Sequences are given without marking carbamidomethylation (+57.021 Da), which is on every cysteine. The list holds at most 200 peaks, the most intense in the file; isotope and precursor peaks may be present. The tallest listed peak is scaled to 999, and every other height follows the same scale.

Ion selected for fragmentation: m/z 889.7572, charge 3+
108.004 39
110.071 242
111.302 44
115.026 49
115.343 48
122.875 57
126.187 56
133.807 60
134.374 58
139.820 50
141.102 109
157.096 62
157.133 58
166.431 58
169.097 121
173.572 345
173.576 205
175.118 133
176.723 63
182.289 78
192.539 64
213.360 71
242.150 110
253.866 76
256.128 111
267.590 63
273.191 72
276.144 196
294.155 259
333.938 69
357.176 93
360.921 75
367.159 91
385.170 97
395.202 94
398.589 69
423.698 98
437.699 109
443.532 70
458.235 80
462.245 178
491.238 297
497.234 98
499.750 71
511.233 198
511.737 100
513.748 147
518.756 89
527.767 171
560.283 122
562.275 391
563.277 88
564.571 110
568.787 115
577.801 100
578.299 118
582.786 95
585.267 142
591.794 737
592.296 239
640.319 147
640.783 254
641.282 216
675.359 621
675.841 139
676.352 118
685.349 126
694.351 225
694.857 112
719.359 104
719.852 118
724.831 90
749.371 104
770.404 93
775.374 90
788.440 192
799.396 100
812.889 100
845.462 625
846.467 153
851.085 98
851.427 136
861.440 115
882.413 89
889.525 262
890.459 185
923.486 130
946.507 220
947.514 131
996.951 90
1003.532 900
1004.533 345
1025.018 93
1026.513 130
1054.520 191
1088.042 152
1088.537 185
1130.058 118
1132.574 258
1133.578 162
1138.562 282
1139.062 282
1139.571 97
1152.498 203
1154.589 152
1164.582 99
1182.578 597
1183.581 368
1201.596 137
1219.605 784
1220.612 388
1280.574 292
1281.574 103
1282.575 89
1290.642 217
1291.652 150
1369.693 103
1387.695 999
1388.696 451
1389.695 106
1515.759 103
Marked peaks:
175.118: y1
491.238: y5
562.275: y6
675.359: y7
788.440: y8
845.462: y9
946.507: y10
1003.532: y11
1132.574: y12
1219.605: y13
1290.642: y14
1387.695: y15
694.351: y15^2
1515.759: y16
1025.018: y20^2
157.096: b2
294.155: b3
395.202: b4
437.699: b8^2
511.233: b9^2
1152.498: b10
640.783: b11^2
724.831: b13^2
996.951: b19^2
1201.596: y13-H2O
1369.693: y15-H2O
685.349: y15-H2O^2
749.371: y16-H2O^2
1088.042: y22-H3PO4^2
1138.562: y23-H3PO4^2
276.144: b3-H2O
923.486: b9-H3PO4
462.245: b9-H3PO4^2
1054.520: b10-H3PO4
527.767: b10-H3PO4^2
1182.578: b11-H3PO4
591.794: b11-H3PO4^2
640.319: b12-H3PO4^2
675.841: b13-H3PO4^2
719.359: b14-H3PO4^2
141.102: internal PA-CO
169.097: internal PA
242.150: internal IAG
256.128: internal PAS
385.170: internal PASE
110.071: imm H
511.737: b9^2+i
563.277: y6+i
592.296: b11-H3PO4^2+i
641.282: b11^2+i
676.352: b13-H3PO4^2+i
694.857: y15^2+i
719.852: b14-H3PO4^2+i
846.467: y9+i
947.514: y10+i
1004.533: y11+i
1088.537: y22-H3PO4^2+i
1133.578: y12+i
1139.062: y23-H3PO4^2+i
1139.571: y23-H3PO4^2+2i
1183.581: b11-H3PO4+i
1220.612: y13+i
1291.652: y14+i
1388.696: y15+i
1389.695: y15+2i
Best match: GVHTGS[Phospho]RVFMQPASEGTGIIAGGAMR
Match probability: 98%
Mods: phosphorylation on S6; Elemental formula: C109H180N35O37PS2; Monoisotopic mass: 2666.2458 Da; Precursor error: +1.5 ppm; Bond coverage: 19 of 25; Order not shown by the fragments: G1-V2, G5-S6, R7-V8, G22-M25

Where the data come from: Organisms in this study: Escherichia coli and Homo sapiens. Recorded for this sample: material: purified recombinant PKA catalytic subunit; genotype: PKAc W196G; method: nano-LC C18, Orbitrap Fusion, HCD DDA.